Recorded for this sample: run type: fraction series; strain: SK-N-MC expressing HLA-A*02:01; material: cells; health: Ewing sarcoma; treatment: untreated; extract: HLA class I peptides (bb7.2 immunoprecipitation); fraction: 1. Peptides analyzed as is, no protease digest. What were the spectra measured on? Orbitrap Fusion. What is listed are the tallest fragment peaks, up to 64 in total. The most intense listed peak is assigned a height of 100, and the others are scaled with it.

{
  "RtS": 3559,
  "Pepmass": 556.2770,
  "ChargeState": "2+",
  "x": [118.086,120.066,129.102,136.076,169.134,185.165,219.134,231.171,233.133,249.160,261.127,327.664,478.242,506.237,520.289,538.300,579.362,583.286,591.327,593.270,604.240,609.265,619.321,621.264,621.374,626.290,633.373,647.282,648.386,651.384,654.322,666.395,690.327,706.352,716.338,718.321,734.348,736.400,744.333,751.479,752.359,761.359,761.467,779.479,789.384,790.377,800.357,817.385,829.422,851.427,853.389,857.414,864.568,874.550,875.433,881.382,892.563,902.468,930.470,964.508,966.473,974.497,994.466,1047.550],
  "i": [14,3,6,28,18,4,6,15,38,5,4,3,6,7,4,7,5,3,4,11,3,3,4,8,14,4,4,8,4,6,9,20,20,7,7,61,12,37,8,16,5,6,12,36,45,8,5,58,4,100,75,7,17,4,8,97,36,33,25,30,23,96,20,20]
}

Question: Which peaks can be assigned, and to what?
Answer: 118.09 = y(1); 231.17 = y(2); 621.37 = y(5); 736.40 = y(6); 851.43 = y(7); 964.51 = y(8); 261.13 = b(2); 647.28 = b(5); 718.32 = b(6); 881.38 = b(7); 994.47 = b(8); 583.29 = b(5)-CH4SO; 654.32 = b(6)-CH4SO; 817.39 = b(7)-CH4SO; 930.47 = b(8)-CH4SO; 233.13 = a(2); 690.33 = a(6); 853.39 = a(7); 966.47 = a(8); 506.24 = internal-DRAY; 136.08 = Imm-Y

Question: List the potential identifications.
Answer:
1. M[+15.9949]LDDRAYLV (prob. 99%)

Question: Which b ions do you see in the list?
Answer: b2, b5, b6, b7 and b8.